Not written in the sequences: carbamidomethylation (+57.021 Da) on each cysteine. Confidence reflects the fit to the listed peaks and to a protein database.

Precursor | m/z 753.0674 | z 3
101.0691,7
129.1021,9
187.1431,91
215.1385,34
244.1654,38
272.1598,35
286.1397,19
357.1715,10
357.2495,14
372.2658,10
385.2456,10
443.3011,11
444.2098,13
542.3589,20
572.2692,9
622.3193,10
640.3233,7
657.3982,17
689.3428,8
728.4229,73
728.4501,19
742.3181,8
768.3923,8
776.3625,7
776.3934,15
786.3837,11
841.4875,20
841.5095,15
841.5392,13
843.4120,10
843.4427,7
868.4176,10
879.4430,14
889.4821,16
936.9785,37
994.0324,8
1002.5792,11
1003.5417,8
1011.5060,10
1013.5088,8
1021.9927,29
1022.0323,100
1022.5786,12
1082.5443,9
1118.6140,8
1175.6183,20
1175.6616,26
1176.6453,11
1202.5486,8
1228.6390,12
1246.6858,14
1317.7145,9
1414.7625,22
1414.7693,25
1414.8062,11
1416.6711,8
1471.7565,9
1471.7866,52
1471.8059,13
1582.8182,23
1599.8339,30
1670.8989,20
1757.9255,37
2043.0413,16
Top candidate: TIGLDSAQGPAAGNYIADVAKPK
Confidence: near certain, 99%
Lower-ranked matches: -
Mods: none
Chemical formula: C99H161N27O33
Calculated monoisotopic mass: 2256.1750 Da
Observed mass: 2256.180 Da
Order not fixed by the main ion series: T1-I2, N14-Y15, P22-K23
Assignments:
101.0691,7 immonium Q
129.1021,9 y_1-H2O
187.1431,91 a_2
215.1385,34 b_2
244.1654,38 y_2
272.1598,35 b_3
286.1397,19 internal GLD
357.1715,10 ?
357.2495,14 a_4
372.2658,10 y_3
385.2456,10 b_4
443.3011,11 y_4
444.2098,13 ?
542.3589,20 y_5
572.2692,9 ?
622.3193,10 ?
640.3233,7 b_7-H2O
657.3982,17 y_6
689.3428,8 ?
728.4229,73 y_7
728.4501,19 ?
742.3181,8 ?
768.3923,8 b_8-H2O
776.3625,7 ?
776.3934,15 ?
786.3837,11 b_8
841.4875,20 ?
841.5095,15 y_8
841.5392,13 ?
843.4120,10 b_9
843.4427,7 ?
868.4176,10 ?
879.4430,14 ?
889.4821,16 ?
936.9785,37 y_19++
994.0324,8 ?
1002.5792,11 ?
1003.5417,8 ?
1011.5060,10 b_11
1013.5088,8 y_21-NH3++
1021.9927,29 ?
1022.0323,100 y_21++
1022.5786,12 ?
1082.5443,9 b_12
1118.6140,8 y_10
1175.6183,20 ?
1175.6616,26 y_11
1176.6453,11 ?
1202.5486,8 ?
1228.6390,12 ?
1246.6858,14 y_12
1317.7145,9 y_13
1414.7625,22 ?
1414.7693,25 y_14
1414.8062,11 ?
1416.6711,8 b_15
1471.7565,9 ?
1471.7866,52 y_15
1471.8059,13 ?
1582.8182,23 y_16-NH3
1599.8339,30 y_16
1670.8989,20 y_17
1757.9255,37 y_18
2043.0413,16 y_21

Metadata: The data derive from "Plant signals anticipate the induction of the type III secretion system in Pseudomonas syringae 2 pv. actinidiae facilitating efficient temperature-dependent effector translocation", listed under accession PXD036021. The sample comes from Pseudomonas syringae. Secretome of Pseudomonas syringae pv. actinidiae biovar 3 was compared after 24 h in hrp-inducing minimal medium with or without kiwifruit or tomato leaf extract. The study asks how plant signals and temperature affect type III secretion and protein secretion. Digest: trypsin. Instrument used: TripleTOF 5600.